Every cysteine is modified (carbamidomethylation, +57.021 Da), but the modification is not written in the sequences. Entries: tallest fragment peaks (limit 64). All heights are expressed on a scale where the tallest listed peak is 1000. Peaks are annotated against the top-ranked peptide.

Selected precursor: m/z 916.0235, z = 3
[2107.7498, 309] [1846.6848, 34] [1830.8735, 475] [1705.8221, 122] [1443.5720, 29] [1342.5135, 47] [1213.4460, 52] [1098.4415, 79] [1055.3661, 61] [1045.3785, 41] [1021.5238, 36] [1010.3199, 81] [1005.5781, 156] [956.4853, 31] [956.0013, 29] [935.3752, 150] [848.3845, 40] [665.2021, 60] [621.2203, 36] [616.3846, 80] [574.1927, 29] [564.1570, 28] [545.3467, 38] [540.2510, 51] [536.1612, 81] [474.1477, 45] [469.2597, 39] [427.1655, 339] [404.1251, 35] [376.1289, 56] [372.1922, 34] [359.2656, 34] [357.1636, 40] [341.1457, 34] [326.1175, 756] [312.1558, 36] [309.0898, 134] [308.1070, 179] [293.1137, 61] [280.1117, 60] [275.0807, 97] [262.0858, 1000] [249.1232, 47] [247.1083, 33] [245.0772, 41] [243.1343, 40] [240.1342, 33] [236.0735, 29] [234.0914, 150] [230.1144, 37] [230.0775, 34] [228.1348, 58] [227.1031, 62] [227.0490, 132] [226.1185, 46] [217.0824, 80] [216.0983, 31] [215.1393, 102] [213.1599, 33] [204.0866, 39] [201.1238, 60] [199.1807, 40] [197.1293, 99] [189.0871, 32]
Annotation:
326.12: y2
427.17: y3
540.25: y4
262.09: b2
376.13: b3
536.16: b4
665.20: b5
1010.32: b8
2107.75: b17
308.11: y2-H2O
1045.38: b17-H2O^2
234.09: a2
197.13: internal IT-H2O
213.16: internal VI
215.14: internal IT
217.08: internal ED-CO
230.08: internal ND
245.08: internal ED
275.08: internal CN
404.13: internal NCE
474.15: internal DEND
564.16: internal CNCE
Sequence: TCNCETEDYGEKFDENDVITCF [0.90]
Error: -1.1 ppm
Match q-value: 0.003
Taxon: Mus musculus
Precursor neutral mass: 2745.049 Da
Order not shown by the fragments: T1-C2, T6-D8, Y9-D17, C21-F22

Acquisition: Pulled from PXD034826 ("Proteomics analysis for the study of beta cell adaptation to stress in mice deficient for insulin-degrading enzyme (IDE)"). Species sampled: Mus musculus. The sample: strain: NOD; material: pancreatic islets. Proteolysis was carried out with trypsin. Note that the instrument was timsTOF. Note that fragments of known charge are reported as if singly charged.